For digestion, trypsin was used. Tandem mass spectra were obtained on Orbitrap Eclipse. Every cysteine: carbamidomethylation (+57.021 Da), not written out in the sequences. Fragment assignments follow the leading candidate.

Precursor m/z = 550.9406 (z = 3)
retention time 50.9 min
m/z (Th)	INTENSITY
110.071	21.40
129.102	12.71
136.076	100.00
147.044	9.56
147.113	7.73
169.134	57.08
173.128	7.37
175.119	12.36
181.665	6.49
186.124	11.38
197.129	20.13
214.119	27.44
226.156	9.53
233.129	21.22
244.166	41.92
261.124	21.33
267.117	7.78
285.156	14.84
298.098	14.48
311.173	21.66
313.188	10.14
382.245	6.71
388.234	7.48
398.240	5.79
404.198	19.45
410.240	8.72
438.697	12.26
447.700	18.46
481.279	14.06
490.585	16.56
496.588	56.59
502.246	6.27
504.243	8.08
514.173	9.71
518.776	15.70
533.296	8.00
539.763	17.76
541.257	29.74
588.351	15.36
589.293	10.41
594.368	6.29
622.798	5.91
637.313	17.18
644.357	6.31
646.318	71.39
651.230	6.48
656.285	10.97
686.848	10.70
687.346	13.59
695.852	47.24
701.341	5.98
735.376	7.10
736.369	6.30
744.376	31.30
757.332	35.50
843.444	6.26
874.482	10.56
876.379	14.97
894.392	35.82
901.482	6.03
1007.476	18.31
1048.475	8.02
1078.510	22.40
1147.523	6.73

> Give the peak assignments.
imm H (110.071) | y1-18 (129.102) | imm Y (136.076) | y1 (147.113) | int PV-28 (169.134) | int VN-28 (186.124) | int PV (197.129) | int VN (214.119) | y2-18 (226.156) | a2 (233.129) | y2 (244.166) | b2 (261.124) | int NVA (285.156) | int HC (298.098) | int PVN (311.173) | int VNV (313.188) | int NVAL (398.240) | y3 (404.198) | int PVNV (410.240) | y7-18(2+) (438.697) | y7(2+) (447.700) | int PVNVA (481.279) | y13(3+) (496.588) | y8(2+) (504.243) | int TDHC (514.173) | y9(2+) (539.763) | y4 (541.257) | y10(2+) (589.293) | y11-18(2+) (637.313) | y11(2+) (646.318) | y5 (656.285) | y12-18(2+) (686.848) | y12-18(2+) isotope (687.346) | y12(2+) (695.852) | y13-18(2+) (735.376) | y13(2+) (744.376) | y6 (757.332) | y7-18 (876.379) | y7 (894.392) | y8 (1007.476) | y9 (1078.510)

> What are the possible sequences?
1) YPVNVALHTDHCPK 99%